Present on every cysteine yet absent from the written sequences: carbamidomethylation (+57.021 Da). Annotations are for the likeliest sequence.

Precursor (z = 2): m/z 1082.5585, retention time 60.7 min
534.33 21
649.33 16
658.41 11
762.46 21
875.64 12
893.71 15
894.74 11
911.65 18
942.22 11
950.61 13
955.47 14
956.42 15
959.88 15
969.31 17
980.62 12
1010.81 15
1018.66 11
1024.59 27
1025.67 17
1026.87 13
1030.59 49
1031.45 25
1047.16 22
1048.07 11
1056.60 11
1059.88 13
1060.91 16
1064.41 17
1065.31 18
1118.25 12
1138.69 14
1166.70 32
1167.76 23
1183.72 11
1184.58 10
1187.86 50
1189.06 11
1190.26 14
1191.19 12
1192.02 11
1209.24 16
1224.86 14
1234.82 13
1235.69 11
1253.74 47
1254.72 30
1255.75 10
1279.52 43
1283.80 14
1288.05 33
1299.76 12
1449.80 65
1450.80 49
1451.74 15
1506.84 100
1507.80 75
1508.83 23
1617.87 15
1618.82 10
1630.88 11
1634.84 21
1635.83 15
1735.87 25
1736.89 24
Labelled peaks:
- y4, 534.33
- y5, 649.33
- b6, 658.41
- y6, 762.46
- y7, 875.64
- b9, 911.65
- y17²⁺, 942.22
- b10-H2O, 980.62
- y19²⁺, 1047.16
- y10, 1166.70
- y10 iso1, 1167.76
- y11, 1253.74
- y11 iso1, 1254.72
- y13, 1449.80
- y13 iso1, 1450.80
- y14, 1506.84
- y14 iso1, 1507.80
- y15-NH3, 1617.87
- y15-NH3 iso1, 1618.82
- b16, 1630.88
- y15, 1634.84
- y15 iso1, 1635.83
- y16, 1735.87
- y16 iso1, 1736.89
Suggested sequence: APLFTQGPVSSGFILDMLDR
Certainty: firm
Theoretical neutral mass: 2163.1034 Da | Error: -0.5 ppm | Share of listed intensity explained: 50% | Cleavages seen: 12 of 19 | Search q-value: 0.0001 | Protein: Thioredoxin domain-containing protein (CHLRE_06g282651v5, A0A2K3DPS9) | Residues: 210-229 | Taxon: Chlamydomonas reinhardtii | Order not fixed by the main ion series: P2-L3, P8-V9, S11-F13, M17-R20

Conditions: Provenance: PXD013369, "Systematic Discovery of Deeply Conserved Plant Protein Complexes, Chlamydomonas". The sample material stems from Chlamydomonas reinhardtii. Sample conditions: run type: fraction series; material: whole cells; fraction: 50. Cleavage enzyme: trypsin. Frag. method: CID. MS2 resolution: low (0.5 m/z tolerance).